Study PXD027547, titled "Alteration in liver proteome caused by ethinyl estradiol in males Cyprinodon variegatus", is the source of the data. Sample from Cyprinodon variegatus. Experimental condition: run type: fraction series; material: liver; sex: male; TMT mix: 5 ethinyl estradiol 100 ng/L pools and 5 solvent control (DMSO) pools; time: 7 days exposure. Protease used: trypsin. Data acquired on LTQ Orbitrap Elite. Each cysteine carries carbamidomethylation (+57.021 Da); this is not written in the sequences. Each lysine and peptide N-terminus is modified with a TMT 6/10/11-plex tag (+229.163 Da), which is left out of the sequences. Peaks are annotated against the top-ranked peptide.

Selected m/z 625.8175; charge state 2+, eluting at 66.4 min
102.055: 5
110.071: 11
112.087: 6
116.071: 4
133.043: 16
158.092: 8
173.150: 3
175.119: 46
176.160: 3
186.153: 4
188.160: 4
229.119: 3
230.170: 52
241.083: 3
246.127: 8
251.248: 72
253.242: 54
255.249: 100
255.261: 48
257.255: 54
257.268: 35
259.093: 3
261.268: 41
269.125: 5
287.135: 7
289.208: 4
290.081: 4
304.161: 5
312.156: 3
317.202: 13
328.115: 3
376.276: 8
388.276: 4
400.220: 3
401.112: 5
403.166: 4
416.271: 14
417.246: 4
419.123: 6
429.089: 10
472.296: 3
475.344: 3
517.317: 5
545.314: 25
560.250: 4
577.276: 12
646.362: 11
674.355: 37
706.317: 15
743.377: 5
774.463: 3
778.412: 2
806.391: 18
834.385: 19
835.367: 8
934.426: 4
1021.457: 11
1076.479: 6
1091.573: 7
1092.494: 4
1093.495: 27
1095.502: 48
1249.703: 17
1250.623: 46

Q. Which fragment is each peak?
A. 175.119 y1; 304.161 y2; 417.246 y3; 577.276 y4; 706.317 y5; 835.367 y6; 934.426 y7; 317.202 b1; 416.271 b2; 545.314 b3; 674.355 b4; 834.385 b5; 158.092 y1-NH3; 287.135 y2-NH3; 400.220 y3-NH3; 560.250 y4-NH3; 289.208 a1; 388.276 a2; 517.317 a3; 646.362 a4; 806.391 a5; 1250.623 precursor; 401.112 int(EEC-H2O); 403.166 int(ECI); 419.123 int(EEC); 102.055 immonium E; 112.087 immonium R-NH3; 133.043 immonium C(cam); 230.170 tag ion

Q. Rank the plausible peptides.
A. SVEECIER (99%)

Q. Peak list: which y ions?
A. y1, y2, y3, y4, y5, y6 and y7.

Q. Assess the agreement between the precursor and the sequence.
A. That is an error of +2.3 ppm, since the calculated m/z is 625.8160.

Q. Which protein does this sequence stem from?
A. threonine--tRNA ligase (A0A3Q2CWQ3), residues 700 to 707; it is shared, with other genes numbering 1.

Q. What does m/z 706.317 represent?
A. m/z 706.317 corresponds to y5, i.e. the last 5 residues (ECIER), charge 1+.